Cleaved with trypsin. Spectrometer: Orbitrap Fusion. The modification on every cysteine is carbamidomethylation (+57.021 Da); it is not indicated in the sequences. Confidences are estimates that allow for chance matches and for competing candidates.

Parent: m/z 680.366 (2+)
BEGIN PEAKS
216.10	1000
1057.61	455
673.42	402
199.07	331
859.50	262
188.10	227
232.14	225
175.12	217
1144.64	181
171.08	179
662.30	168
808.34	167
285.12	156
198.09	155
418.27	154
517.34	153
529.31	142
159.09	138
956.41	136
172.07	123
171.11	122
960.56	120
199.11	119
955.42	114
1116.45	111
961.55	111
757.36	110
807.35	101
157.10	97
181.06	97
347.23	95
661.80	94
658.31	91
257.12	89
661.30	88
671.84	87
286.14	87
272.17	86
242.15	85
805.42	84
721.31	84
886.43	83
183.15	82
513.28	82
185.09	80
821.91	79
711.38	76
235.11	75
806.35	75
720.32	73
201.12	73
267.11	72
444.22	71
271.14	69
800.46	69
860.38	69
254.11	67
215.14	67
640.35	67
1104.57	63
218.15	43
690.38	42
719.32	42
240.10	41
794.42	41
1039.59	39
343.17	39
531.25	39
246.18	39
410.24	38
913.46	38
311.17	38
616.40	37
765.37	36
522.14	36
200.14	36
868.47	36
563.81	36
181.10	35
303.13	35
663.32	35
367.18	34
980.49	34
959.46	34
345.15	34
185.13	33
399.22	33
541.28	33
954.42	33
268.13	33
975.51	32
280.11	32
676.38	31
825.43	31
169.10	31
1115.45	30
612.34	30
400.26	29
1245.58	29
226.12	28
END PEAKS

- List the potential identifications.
  NTSPTWGVVATVK
Match confidence: very strong, 99%

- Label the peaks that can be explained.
  246.18 = y(2); 347.23 = y(3); 418.27 = y(4); 517.34 = y(5); 616.40 = y(6); 673.42 = y(7); 859.50 = y(8); 960.56 = y(9); 1057.61 = y(10); 529.31 = y(10)++; 1144.64 = y(11); 216.10 = b(2); 303.13 = b(3); 400.26 = y(4)-H2O; 1039.59 = y(10)-H2O; 563.81 = y(11)-H2O++; 198.09 = b(2)-H2O; 199.07 = b(2)-NH3; 285.12 = b(3)-H2O; 188.10 = a(2); 157.10 = GV internal; 171.11 = VA internal; 181.10 = PT-H2O internal; 185.09 = SP internal; 199.11 = PT internal; 201.12 = TV internal; 268.13 = TSP-H2O internal; 286.14 = TSP internal; 343.17 = WGV internal; 345.15 = TWG internal; 444.22 = TWGV internal; 541.28 = PTWGV internal; 640.35 = PTWGVV internal; 159.09 = Imm-W

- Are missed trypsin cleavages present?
  Count: 0.

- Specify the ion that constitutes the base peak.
  m/z 216.10 is due to b(2), that is, the first 2 residues (NT), charge 1+.

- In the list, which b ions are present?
  b2 and b3.